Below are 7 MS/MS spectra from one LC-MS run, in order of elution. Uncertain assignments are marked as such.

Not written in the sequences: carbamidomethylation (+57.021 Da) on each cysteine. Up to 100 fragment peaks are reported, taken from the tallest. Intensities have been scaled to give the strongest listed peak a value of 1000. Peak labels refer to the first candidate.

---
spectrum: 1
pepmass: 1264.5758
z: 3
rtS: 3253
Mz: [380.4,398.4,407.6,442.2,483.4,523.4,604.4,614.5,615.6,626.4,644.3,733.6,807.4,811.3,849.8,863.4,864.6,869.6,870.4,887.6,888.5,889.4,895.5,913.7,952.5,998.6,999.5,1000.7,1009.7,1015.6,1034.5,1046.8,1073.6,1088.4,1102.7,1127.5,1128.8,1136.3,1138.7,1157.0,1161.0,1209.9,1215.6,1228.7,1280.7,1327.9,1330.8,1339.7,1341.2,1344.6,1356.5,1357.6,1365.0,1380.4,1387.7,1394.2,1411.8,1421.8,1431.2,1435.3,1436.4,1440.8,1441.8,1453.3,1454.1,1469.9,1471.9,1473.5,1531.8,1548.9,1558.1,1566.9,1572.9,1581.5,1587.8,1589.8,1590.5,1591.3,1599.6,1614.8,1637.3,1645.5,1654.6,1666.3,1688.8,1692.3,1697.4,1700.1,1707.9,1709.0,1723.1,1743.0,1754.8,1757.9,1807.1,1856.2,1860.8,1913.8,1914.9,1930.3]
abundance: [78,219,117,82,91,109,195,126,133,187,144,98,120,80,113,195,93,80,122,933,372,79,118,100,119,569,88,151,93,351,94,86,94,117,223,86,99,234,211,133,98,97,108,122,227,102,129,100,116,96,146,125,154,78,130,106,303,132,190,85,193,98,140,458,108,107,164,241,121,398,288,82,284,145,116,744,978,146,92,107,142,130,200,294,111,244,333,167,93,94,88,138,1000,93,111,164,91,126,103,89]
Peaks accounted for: 604.4: y6; 733.6: y7 +E; 887.6: y9 +PG; 1015.6: y10 +Q; 1128.8: y11 +L; 1471.9: y14 +SQK; 1136.3: y20++; 1209.9: y21++ +M(+15.99); 1589.8: y28++; 1654.6: y29++ +E; 1697.4: y30++ +S; 398.4: b3 +FHL; 614.5: b5 +SE; 998.6: b9; 1453.3: b24++; 869.6: y9-H2O; 380.4: b3-H2O; 1380.4: b23-H2O++; 888.5: y9 isotope; 999.5: b9 isotope
Ranked matches:
  FHLSEPEASTQFM(+15.99)TQYYQ(+0.98)DSQKLQPGEGSSEPK: 0.25
  FHLSEPEASTQFM(+15.99)TQ(+0.98)YYQDSQKLQPGEGSSEPK: 0.20
  FHLSEPEASTQFM(+15.99)TQYYQDSQ(+0.98)KLQPGEGSSEPK: 0.15
  FHLSEPEASTQ(+0.98)FM(+15.99)TQYYQDSQKLQPGEGSSEPK: 0.10

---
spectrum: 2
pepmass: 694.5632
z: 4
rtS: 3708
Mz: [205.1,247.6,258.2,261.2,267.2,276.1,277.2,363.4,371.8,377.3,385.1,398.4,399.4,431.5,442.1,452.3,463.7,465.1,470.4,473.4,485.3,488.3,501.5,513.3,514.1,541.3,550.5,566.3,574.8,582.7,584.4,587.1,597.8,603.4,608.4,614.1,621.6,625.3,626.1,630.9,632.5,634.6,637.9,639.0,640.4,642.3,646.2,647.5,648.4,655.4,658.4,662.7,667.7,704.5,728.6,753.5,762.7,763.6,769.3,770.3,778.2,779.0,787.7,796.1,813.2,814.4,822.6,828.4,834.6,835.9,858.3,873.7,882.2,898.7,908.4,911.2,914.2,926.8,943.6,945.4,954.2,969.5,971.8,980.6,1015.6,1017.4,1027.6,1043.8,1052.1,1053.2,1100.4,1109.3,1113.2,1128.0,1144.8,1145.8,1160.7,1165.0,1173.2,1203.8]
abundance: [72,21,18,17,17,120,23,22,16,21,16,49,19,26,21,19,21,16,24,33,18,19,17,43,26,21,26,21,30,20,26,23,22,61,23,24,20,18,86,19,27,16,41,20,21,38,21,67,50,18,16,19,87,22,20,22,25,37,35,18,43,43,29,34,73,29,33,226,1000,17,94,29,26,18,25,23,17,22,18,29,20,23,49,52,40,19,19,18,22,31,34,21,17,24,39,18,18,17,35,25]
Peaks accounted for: 513.3: y4; 642.3: y5 +E; 704.5: y12++; 834.6: y14++ +LF; 980.6: y16++ +EY; 205.1: b2 +M(+15.99)G; 276.1: b3 +A; 945.4: b10; 908.4: y8-H2O; 828.4: y22-H2O+++ or y22-NH3+++
Ranked matches:
  M(+15.99)GAPDSGLAEYLFDKHTLGNEN(+0.98)NQH: 0.45
  M(+15.99)GAPDSGLAEYLFDKHTLGNENN(+0.98)QH: 0.30
  M(+15.99)GAPDSGLAEYLFDKHTLGNENNQ(+0.98)H: 0.20

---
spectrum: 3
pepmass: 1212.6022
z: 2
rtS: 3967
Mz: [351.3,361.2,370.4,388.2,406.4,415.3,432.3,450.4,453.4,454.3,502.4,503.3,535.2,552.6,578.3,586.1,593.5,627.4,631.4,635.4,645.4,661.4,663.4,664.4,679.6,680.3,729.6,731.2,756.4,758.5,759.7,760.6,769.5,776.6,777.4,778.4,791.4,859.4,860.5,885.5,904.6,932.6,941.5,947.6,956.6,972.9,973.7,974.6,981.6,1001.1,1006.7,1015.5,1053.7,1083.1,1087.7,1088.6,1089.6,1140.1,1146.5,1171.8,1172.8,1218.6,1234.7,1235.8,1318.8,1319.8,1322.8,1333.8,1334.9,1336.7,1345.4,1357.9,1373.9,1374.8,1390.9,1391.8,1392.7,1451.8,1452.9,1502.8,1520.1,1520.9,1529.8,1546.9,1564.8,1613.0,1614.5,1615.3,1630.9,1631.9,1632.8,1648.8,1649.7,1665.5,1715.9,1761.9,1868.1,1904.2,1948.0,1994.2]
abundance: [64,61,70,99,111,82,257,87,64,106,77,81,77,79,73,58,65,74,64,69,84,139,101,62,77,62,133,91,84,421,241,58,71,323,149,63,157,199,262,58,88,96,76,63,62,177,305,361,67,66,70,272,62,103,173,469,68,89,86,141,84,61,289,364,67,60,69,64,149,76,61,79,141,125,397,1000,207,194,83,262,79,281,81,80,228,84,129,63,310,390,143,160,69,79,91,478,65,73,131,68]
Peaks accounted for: 432.3: y4; 503.3: y5 +A; 860.5: y8 +NNE; 973.7: y9 +I; 1088.6: y10 +D; 1235.8: y11 +F; 1334.9: y12 +V; 1391.8: y13 +G; 1520.9: y14 +E; 1648.8: y15 +Q; 1761.9: y16 +I; 406.4: b3 +EIY; 535.2: b4 +E; 663.4: b5 +K; 776.6: b6 +I; 904.6: b7 +Q; 1336.7: b11; 1451.8: b12 +D; 1564.8: b13 +I; 415.3: y4-NH3; 956.6: y9-NH3; 1218.6: y11-NH3; 1502.8: y14-H2O; 1631.9: y15-NH3; 388.2: b3-H2O; 645.4: b5-H2O; 758.5: b6-H2O; 1015.5: b8-H2O; 1171.8: b10-H2O; 1318.8: b11-H2O; 1546.9: b13-H2O; 1904.2: b16-H2O; 635.4: a5; 759.7: b6-H2O isotope; 1089.6: y10 isotope; 1172.8: b10-H2O isotope; 1392.7: y13 isotope; 1452.9: b12 isotope; 1632.8: y15-NH3 isotope; 1649.7: y15 isotope
Ranked matches:
  EIYEKIQEGVFDINNEAN(+0.98)GIK: 0.75
  EIYEKIQEGVFDINN(+0.98)EANGIK: 0.15
Source protein: RAB2A, member RAS oncogene family (RAB2A, A0A0B8RSC2)

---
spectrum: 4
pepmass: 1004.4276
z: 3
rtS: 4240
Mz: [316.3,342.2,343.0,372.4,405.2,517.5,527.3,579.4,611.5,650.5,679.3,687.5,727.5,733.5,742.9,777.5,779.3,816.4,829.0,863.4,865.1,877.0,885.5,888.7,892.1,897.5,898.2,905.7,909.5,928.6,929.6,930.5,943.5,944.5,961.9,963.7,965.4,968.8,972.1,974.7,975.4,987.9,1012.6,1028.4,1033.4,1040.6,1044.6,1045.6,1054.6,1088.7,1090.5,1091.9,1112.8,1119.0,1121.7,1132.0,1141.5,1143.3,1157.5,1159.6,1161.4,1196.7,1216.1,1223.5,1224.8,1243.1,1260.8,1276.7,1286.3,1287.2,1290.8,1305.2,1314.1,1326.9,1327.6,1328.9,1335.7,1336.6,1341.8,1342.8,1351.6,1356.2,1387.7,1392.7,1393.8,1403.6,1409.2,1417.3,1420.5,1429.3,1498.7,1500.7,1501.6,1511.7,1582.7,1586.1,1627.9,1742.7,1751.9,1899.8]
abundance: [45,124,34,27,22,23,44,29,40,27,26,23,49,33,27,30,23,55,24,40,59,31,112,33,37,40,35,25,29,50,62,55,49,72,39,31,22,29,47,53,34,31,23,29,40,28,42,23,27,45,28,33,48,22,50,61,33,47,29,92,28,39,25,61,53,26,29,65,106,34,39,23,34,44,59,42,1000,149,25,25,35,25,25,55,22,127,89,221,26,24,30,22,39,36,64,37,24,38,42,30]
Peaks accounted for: 342.2: y2 +YC; 1223.5: y9; 1501.6: y11 +N(+0.98)Y; 928.6: b8; 1088.7: b9 +C; 1159.6: b10 +A; 1286.3: b21++; 1335.7: b22++ +V; 1417.3: b23++ +Y; 1090.5: y8-H2O
Ranked matches:
  GSKENLLWCATSYN(+0.98)YDQDHTWVYC: 0.70
  GSKENLLWCATSYNYDQ(+0.98)DHTWVYC: 0.15
Source protein: Epididymal sperm-binding protein 1 (ELSPBP1, Q7YR83)

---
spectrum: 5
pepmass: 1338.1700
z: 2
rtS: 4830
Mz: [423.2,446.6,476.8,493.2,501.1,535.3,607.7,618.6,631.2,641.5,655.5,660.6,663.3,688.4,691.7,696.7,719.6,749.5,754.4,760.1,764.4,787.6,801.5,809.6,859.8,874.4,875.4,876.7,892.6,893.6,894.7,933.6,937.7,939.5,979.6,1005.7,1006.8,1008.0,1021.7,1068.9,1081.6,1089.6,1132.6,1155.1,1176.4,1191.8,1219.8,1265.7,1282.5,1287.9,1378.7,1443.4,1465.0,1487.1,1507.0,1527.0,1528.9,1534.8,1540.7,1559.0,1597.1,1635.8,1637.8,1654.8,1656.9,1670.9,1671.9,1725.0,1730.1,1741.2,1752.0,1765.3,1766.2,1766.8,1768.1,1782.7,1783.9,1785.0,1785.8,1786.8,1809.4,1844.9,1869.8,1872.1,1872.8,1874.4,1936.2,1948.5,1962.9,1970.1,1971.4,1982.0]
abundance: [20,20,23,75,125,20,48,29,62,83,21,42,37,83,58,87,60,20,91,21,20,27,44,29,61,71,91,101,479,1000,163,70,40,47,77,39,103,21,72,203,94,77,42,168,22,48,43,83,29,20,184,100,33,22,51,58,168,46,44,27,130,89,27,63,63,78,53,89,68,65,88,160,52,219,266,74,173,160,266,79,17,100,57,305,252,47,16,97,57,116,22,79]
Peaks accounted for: 892.6: y8; 1005.7: y9 +I; 1265.7: y11 +FL; 1527.0: y13 +NM(+15.99); 1654.8: y14 +Q; 893.6: b8; 1021.7: b9 +Q; 1670.9: b14; 1783.9: b15 +I; 1982.0: b17 +PT; 1132.6: b10-NH3; 1540.7: b13-NH3; 1766.8: b15-NH3; 875.4: b8-H2O or y8-NH3; 894.7: b8 isotope; 1671.9: b14 isotope; 1785.0: b15 isotope
Ranked matches:
  ESVN(+0.98)YLVSQQNM(+15.99)FLIPTSYSPLK: 0.55

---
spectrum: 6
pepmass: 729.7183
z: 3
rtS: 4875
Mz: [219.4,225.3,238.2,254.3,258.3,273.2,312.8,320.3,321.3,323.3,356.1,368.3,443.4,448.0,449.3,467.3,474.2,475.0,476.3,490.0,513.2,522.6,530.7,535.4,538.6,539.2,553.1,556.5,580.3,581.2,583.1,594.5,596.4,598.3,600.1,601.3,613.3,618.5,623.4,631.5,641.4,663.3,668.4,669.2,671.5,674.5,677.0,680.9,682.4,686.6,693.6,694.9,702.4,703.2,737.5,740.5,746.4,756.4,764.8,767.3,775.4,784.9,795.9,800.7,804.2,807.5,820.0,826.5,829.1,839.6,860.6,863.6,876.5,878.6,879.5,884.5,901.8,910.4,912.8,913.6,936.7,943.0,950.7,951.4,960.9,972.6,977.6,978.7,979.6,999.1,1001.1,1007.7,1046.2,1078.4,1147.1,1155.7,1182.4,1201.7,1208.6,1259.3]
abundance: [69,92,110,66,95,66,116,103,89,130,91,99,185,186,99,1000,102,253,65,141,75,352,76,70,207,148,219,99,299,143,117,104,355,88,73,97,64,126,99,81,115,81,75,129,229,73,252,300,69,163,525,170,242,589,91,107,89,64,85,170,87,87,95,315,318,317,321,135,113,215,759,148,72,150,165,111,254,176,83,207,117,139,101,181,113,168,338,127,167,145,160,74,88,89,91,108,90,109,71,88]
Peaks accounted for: 580.3: y4; 693.6: y5 +L; 807.5: y6 +N; 878.6: y7 +A; 977.6: y8 +V; 598.3: y10++ +SM; 804.2: b14++; 613.3: b5-NH3; 826.5: b7-H2O; 596.4: b10-H2O++; 449.3: b4-H2O or y3-H2O; 467.3: y3 or b4; 860.6: y14++ or b15++; 581.2: y4 isotope; 978.7: y8 isotope
Ranked matches:
  QIKPYTLM(+15.99)SMVANLLYER via the M+1 peak: 0.80
  QIKPYTLMSM(+15.99)VANLLYER via the M+1 peak: 0.15
Source protein: Proteasome subunit beta (PSMB3, A0A4X1UGB1)

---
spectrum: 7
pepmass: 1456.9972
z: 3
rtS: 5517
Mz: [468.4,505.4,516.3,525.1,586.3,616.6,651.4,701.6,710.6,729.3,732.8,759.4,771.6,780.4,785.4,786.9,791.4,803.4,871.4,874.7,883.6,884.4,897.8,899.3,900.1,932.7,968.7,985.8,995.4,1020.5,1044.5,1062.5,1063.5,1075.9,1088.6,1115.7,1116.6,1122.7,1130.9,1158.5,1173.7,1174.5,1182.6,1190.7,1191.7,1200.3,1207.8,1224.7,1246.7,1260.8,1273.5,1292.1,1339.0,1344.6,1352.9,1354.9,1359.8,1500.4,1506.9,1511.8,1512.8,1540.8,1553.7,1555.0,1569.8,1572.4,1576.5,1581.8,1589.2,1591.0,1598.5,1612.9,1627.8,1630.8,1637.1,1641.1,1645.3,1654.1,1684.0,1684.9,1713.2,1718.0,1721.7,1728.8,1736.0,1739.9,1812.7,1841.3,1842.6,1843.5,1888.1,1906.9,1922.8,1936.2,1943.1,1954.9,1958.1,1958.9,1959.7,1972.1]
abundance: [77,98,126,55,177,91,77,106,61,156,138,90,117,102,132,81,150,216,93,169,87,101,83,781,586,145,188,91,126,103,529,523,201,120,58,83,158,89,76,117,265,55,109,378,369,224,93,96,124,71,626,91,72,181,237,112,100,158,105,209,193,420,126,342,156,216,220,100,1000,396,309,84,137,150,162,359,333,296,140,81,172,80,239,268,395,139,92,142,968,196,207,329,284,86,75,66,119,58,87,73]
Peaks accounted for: 525.1: y4; 803.4: y6 +N(+0.98)Y; 1273.5: y20++; 1842.6: y30++; 1906.9: y31++ +Q; 1062.5: b9; 1972.1: b17; 1841.3: b31++; 1922.8: b32++ +Y; 785.4: y6-H2O; 1174.5: y9-NH3; 1190.7: y19-H2O++; 1044.5: b9-H2O; 1158.5: b10-NH3; 1654.1: b28++ or y27++
Ranked matches:
  VASWLQTEFLSFQDGDFPTKICDTEYVQYPN(+0.98)YCAFK: 0.50
  VASWLQ(+0.98)TEFLSFQDGDFPTKICDTEYVQYPNYCAFK: 0.15
  VASWLQTEFLSFQDGDFPTKICDTEYVQ(+0.98)YPNYCAFK: 0.05

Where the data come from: Origin (species): Sus scrofa domesticus. Recorded for this sample: strain: Pietrain; material: epididymal spermatozoa; health: mature fertile; fraction: gel band 14; extract: SDS extraction, SDS-PAGE in-gel tryptic digest. The protein sample was treated with trypsin for digestion. Mass spectrometer LTQ Orbitrap Velos, fragmentation CID. Fragment masses are of low resolution, good to about 0.5 m/z.